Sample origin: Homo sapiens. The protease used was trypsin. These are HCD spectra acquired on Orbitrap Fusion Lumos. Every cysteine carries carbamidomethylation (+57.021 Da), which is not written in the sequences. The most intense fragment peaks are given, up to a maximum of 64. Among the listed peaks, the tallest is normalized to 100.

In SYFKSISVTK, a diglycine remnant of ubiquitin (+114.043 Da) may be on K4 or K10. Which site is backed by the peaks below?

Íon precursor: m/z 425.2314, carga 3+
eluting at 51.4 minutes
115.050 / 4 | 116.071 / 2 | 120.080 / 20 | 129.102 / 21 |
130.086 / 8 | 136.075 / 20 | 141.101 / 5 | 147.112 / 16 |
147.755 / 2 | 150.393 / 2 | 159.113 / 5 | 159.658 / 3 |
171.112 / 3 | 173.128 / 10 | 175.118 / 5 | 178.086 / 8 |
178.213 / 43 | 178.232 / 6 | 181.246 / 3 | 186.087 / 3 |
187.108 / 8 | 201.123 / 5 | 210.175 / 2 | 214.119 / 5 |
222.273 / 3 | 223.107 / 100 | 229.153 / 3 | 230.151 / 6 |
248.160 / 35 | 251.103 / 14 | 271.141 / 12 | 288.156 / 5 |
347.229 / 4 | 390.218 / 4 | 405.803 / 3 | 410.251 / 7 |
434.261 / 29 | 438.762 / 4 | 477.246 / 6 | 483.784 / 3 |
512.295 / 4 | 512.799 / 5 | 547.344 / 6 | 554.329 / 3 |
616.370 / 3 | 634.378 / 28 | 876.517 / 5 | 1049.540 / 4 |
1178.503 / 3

The site is K4: SYFK(gg)SISVTK. y2 at 248.160, y4 at 434.261 and y6 at 634.378: consistent with K4, not with K10.

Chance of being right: 99%
Peak labels: 147.112 = y1, 248.160 = y2, 347.229 = y3, 434.261 = y4, 547.344 = y5, 634.378 = y6, 876.517 = y7, 438.762 = y7^2, 512.295 = y8^2, 251.103 = b2, 129.102 = y1-18, 130.086 = y1-17, 230.151 = y2-18, 116.071 = y2-17^2, 616.370 = y6-18, 223.107 = a2, 159.113 = internal-SV-28, 173.128 = internal-SI-28, 187.108 = internal-SV, 201.123 = internal-SI, 288.156 = internal-SIS, 477.246 = internal-FK(gg)S, 120.080 = imm(F), 136.075 = imm(Y), 512.799 = y8^2 13C